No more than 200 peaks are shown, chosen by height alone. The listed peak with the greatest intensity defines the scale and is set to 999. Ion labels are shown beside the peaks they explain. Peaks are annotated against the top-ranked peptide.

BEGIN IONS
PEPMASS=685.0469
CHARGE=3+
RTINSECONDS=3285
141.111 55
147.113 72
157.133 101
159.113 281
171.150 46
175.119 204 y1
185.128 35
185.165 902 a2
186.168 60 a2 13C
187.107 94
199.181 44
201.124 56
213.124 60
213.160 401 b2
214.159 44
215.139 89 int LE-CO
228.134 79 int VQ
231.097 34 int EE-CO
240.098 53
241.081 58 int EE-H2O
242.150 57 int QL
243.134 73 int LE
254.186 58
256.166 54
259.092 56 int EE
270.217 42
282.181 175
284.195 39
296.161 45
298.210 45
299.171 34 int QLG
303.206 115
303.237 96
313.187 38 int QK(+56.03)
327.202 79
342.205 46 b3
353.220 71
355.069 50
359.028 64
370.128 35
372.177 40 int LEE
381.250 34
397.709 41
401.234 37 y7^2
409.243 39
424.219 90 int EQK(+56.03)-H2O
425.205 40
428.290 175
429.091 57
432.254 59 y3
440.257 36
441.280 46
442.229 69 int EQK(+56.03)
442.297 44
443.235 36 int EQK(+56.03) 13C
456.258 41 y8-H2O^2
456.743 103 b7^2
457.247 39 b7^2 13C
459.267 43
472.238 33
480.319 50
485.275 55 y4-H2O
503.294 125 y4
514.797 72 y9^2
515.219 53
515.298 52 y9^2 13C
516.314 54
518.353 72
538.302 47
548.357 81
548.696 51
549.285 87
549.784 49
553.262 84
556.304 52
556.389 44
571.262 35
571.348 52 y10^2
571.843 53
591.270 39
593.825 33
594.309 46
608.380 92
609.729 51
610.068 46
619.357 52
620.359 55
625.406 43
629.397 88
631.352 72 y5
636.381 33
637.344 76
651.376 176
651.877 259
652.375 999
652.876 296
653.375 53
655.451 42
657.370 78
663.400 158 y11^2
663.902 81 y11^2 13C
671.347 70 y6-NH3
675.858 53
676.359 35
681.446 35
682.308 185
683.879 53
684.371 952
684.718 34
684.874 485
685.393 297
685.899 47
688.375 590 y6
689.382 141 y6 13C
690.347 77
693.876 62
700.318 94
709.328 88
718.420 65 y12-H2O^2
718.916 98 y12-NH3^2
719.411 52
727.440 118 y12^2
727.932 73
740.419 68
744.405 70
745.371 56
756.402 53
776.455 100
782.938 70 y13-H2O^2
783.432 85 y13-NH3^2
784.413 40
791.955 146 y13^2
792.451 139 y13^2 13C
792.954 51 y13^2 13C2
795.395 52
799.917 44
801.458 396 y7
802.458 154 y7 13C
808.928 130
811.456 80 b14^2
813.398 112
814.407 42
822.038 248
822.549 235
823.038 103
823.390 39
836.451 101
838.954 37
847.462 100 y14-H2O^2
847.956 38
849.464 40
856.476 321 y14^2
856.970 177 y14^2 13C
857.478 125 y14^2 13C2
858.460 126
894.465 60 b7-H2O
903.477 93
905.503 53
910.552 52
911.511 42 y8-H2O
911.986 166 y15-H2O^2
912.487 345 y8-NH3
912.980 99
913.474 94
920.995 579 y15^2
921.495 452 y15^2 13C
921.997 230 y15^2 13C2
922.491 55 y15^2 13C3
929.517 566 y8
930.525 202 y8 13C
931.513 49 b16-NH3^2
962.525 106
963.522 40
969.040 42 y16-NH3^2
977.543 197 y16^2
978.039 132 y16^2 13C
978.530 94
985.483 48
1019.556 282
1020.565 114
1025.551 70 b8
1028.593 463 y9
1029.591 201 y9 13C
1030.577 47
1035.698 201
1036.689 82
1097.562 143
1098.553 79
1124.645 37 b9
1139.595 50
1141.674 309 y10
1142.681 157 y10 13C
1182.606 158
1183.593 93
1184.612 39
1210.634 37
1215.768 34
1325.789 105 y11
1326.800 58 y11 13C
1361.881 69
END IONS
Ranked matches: {"VLEEEQK(+56.03)LVQLGQAEKR": 0.90}
Mods: propionylation on K7
Chemical formula: C89H153N25O30
Error: -1.3 ppm
Intensity explained: 47%
Protein match: Ubiquinone biosynthesis protein COQ9, mitochondrial (COQ9, O75208)
Taxon: Homo sapiens
Observed mass: 2052.119 Da
Order not fixed by the main ion series: E15-K16

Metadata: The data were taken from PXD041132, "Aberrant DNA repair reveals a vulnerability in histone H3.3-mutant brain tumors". Sample species: Homo sapiens. The proteins underwent trypsin digestion. Precursors were fragmented using HCD; instrument: Q Exactive HF.